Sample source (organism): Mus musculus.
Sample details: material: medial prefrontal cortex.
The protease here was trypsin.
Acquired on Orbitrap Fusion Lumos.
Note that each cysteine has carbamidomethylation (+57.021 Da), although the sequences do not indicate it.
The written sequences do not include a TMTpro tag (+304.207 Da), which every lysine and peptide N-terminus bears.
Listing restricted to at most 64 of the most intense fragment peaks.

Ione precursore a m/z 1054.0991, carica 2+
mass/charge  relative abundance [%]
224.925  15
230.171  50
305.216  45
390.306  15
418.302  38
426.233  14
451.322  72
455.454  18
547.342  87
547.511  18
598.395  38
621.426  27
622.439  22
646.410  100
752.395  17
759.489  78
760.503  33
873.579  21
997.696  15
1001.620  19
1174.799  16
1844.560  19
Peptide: LEVIIEESYEFK
Est. probability: 99%
Precursor mass error: +4.3 ppm | Measured neutral mass: 2106.184 Da | Order taken from the database: I5-E6, E7-E10
Assigned peaks: 305.216 intact tag, 390.306 a(1), 418.302 b(1), 451.322 y(1), 547.342 b(2), 598.395 y(2), 646.410 b(3), 759.489 b(4), 1001.620 b(6)